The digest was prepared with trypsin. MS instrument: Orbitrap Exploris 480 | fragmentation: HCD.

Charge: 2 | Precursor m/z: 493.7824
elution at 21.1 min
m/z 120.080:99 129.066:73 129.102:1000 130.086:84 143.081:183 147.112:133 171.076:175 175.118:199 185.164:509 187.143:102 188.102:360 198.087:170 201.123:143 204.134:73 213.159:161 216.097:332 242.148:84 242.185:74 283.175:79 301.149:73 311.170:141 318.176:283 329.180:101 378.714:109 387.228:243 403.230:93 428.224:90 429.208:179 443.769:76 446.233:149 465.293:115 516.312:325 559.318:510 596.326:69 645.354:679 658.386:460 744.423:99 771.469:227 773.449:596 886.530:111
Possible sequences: {"NTLVLQNGK": "99%"}
Cleavages seen: 7 of 8
Observed mass: 985.550 Da
Residues the ladder does not order: N1-T2
Fragment annotation: 147.112 y1, 204.134 y2, 318.176 y3, 446.233 y4, 559.318 y5, 658.386 y6, 771.469 y7, 216.097 b2, 329.180 b3, 129.102 y1-H2O, 130.086 y1-NH3, 301.149 y3-NH3, 428.224 y4-H2O, 429.208 y4-NH3, 198.087 b2-H2O, 311.170 b3-H2O, 188.102 a2